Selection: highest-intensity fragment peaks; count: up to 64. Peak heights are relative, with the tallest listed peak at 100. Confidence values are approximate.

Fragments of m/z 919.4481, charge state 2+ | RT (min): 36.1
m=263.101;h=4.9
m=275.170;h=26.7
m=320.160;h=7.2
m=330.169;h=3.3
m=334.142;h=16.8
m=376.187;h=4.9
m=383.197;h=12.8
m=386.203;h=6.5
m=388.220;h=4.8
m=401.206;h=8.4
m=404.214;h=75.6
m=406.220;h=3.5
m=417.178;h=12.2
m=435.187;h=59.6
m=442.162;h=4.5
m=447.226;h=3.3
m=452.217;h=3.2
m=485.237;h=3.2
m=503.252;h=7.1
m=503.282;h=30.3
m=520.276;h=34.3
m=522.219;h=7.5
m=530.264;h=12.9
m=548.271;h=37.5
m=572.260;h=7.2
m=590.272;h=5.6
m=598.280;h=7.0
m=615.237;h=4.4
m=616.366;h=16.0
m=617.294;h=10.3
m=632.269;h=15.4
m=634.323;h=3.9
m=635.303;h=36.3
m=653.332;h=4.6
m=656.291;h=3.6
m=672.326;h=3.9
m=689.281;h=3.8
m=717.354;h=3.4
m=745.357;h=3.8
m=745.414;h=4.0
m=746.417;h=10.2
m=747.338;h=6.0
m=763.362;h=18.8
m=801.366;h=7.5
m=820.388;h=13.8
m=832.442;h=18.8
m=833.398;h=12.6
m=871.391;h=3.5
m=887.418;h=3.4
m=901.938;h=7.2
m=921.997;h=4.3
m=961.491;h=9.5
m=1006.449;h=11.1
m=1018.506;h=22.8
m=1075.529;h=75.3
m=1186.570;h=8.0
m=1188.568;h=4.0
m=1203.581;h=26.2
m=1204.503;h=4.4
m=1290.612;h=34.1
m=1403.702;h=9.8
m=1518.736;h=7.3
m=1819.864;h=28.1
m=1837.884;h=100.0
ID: TAFDLSQGGESELVEAGK
Conf.: 99%
Mods: none | Chemical formula: C78H124N20O31 | Precursor error: +4.1 ppm | Explained intensity: 79% | Backbone bonds with an ion: 14 of 17 | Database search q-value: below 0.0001 | Organism: Caulobacter vibrioides | Order not fixed by the main ion series: T1-A2, A16-K18
Fragment matches:
| m/z | ion |
|---|---|
| 263.101 | int(FD) |
| 275.170 | y3 |
| 320.160 | b3 |
| 330.169 | int(SEL) |
| 334.142 | int(AFD) |
| 376.187 | int(FDL) |
| 386.203 | y4-H2O |
| 404.214 | y4 |
| 417.178 | b4-H2O |
| 435.187 | b4 |
| 447.226 | int(AFDL) |
| 503.282 | y5 |
| 520.276 | a5 |
| 530.264 | b5-H2O |
| 548.271 | b5 |
| 616.366 | y6 |
| 617.294 | b6-H2O |
| 635.303 | b6 |
| 745.357 | b7-H2O |
| 745.414 | y7 |
| 763.362 | b7 |
| 820.388 | b8 |
| 832.442 | y8 |
| 833.398 | y16²⁺ |
| 961.491 | y9 |
| 1006.449 | b10 |
| 1018.506 | y10 |
| 1075.529 | y11 |
| 1203.581 | y12 |
| 1204.503 | b12-H2O |
| 1290.612 | y13 |
| 1403.702 | y14 |
| 1518.736 | y15 |
| 1837.884 | precursor |

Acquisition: Sample: Caulobacter vibrioides NA1000. Sample details: strain: NA1000; material: whole cells. The proteins were cleaved with trypsin. Measured on timsTOF Pro.